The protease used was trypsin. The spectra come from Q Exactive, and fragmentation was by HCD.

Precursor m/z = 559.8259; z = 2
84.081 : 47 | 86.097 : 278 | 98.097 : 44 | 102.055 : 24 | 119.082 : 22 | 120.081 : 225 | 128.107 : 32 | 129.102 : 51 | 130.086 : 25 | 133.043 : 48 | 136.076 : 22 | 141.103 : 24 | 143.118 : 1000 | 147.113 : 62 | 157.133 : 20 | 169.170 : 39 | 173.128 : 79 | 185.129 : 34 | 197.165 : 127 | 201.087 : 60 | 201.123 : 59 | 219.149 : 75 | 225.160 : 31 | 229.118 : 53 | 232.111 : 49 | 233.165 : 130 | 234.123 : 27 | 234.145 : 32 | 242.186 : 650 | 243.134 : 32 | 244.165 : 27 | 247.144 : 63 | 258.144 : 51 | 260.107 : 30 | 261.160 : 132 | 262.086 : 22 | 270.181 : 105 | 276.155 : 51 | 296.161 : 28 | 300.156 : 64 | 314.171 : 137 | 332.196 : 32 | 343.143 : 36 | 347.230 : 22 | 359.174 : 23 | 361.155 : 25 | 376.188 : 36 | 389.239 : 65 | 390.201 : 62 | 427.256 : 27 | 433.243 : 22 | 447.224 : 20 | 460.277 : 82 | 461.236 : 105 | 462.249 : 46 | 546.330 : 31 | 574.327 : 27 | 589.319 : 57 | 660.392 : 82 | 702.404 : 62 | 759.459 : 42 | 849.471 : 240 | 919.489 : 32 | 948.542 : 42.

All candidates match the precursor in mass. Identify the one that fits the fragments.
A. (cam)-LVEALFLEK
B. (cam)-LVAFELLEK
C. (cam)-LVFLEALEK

Option C: (cam)-LVFLEALEK. The counts of b and y ions that match are 6 for A, 6 for B and 9 for C.

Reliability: probable
Peak identities:
143.118 a1+
242.186 a2+
86.097 imm. L/I
849.471 y7+
120.081 imm. F
314.171 int LEA
261.160 int FL
233.165 int FL-CO
461.236 int FLEA
270.181 b2+
460.277 y4+
219.149 int VF-CO
389.239 y3+
247.144 int VF
147.113 y1+
390.201 int FLE
702.404 y6+
201.087 int EA
589.319 y5+
129.102 y1-H2O+
258.144 y2-H2O+
276.155 y2+
84.081 imm. K-NH3
948.542 y8+
185.129 int AL
243.134 int LE
296.161 int LEA-H2O
427.256 int LEAL
130.086 y1-NH3+
102.055 imm. E
157.133 int AL-CO